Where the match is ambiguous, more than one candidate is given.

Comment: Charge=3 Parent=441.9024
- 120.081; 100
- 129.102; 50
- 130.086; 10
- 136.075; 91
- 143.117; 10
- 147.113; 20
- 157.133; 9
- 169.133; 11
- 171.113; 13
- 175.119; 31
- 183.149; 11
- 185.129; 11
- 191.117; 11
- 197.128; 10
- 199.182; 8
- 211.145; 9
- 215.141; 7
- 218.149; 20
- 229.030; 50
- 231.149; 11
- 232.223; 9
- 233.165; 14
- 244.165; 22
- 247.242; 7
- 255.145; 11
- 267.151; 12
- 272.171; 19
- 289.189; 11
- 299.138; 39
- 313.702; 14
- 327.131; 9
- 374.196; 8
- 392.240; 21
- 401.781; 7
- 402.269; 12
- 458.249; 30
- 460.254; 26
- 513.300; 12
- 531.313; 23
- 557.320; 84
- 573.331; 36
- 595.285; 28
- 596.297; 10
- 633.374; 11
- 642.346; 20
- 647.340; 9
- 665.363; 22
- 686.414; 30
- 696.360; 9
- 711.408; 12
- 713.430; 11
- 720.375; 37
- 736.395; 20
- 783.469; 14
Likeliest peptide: KFFGDPTELAAK - 0.99
Modifications: none | Formula: C62H94N14O18 | Theoretical neutral mass: 1322.6871 Da | Precursor error: -1.3 ppm | Intensity explained: 26% | Cleavages seen: 6 of 11 | Taxon: Homo sapiens | Observed mass: 1322.685 Da | Order not fixed by the main ion series: K1-D5, P6-T7
Peak annotations: y1 = 147.11 | y2 = 218.15 | y3 = 289.19 | y4 = 402.27 | y5 = 531.31 | b5 = 595.29 | y1-18 = 129.10 | y1-17 = 130.09 | y5-18 = 513.30 | y7-18 = 711.41 | F immonium = 120.08

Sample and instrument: Source organism: Homo sapiens. Conditions of this sample: material: frontal cortex; clinical group: Alzheimer's disease. Protease for the digest: trypsin. These are HCD spectra acquired on Orbitrap Eclipse.